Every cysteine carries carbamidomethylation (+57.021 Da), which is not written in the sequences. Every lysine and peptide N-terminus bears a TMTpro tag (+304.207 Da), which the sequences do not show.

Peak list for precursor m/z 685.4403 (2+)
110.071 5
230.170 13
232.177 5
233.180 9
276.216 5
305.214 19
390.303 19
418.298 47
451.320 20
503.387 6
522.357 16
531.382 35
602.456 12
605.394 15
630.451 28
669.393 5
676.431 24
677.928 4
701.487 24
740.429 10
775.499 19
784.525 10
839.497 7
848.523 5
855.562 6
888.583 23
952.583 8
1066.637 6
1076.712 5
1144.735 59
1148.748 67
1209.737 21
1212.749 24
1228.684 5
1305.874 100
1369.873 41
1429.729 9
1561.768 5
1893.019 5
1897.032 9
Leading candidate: IIVAM[+15.9949]AK (confidence 0.99)
Chemical formula: C50[13C]14H114N10[15N]4O15S
Share of listed intensity explained: 53%
Cleavages seen: 6 of 6
Residues whose order the peaks leave open: none
Fragment ions: b1 418.30; prec 1369.87; b2 531.38; b3 630.45; prec-18^2 676.43; b4 701.49; y6-64 888.58; y1 451.32; a1 390.30; y5-64 775.50; tag ion 305.21; y2 522.36; y3-64 605.39; a3 602.46; b5-64 784.53; y4 740.43; y6 952.58; y5 839.50; b6-64 855.56; a2 503.39; b5 848.52; y3 669.39

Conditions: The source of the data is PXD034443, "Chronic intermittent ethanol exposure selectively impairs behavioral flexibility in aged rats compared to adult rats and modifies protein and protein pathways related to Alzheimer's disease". The specimen is from Rattus norvegicus. Sample details: material: hippocampus; time: aged (70 weeks old at start); tmt mix: ethanol gavage and water gavage rats; fraction: 19. The proteins had been digested by trypsin. The instrument used was Q Exactive HF.